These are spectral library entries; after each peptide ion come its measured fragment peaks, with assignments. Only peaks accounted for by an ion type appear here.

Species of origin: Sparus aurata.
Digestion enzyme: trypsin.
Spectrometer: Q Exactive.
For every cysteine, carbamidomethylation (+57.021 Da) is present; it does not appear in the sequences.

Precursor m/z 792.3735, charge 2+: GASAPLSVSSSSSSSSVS
129.065	30 = b2
187.107	31 = y2-H2O
198.086	87 = b3-H2O
205.117	31 = y2
216.097	50 = b3
238.117	15 = internal SAP-H2O
256.128	21 = internal SAP
259.139	14 = a4
269.123	100 = b4-H2O
274.139	9 = y3-H2O
280.164	24 = internal PLS-H2O
287.134	36 = b4
298.175	23 = internal PLS
361.169	8 = y4-H2O
366.176	15 = b5-H2O
384.186	17 = b5
397.243	12 = internal PLSV
448.202	8 = y5-H2O
469.275	10 = a6
479.259	21 = b6-H2O
484.276	10 = internal PLSVS
497.270	22 = b6
535.232	8 = y6-H2O
566.291	16 = b7-H2O
584.301	18 = b7
665.359	37 = b8-H2O
683.369	30 = b8
752.390	11 = b9-H2O
770.400	8 = b9
1013.480	9 = b12-H2O
1297.610	9 = y14
1361.616	11 = b16-H2O
Confidence: high, 99%